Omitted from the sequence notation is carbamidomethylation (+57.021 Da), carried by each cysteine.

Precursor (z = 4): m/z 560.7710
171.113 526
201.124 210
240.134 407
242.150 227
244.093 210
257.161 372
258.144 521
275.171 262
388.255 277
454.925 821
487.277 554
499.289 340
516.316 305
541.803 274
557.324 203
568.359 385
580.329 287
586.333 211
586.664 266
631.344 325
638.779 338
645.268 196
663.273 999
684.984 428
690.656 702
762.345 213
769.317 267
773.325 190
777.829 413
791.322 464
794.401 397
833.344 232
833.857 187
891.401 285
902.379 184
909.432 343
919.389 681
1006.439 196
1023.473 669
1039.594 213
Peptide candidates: {"AVEDRFDQQKNDYDQLQK": "highly likely, 90%"}
Formula: C95H146N28O35
Theoretical neutral mass: 2239.0505 Da
Mass error: +1.9 ppm
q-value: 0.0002
Measured neutral mass: 2239.055 Da
Peaks accounted for:
  690.656 y16+++
  1023.473 y8
  171.113 b2
  258.144 y2-NH3
  794.401 y6
  257.161 y2-H2O
  909.432 y7
  499.289 y4-NH3
  631.344 y5
  516.316 y4
  388.255 y3
  275.171 y2
  1006.439 y8-NH3

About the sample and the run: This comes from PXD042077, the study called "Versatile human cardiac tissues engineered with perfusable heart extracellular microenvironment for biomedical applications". Origin (species): Sus scrofa domesticus. Recorded for this sample: material: decellularized heart extracellular matrix hydrogel. Digest: trypsin. Peptides were fragmented with HCD and the spectra were recorded on Q Exactive HF.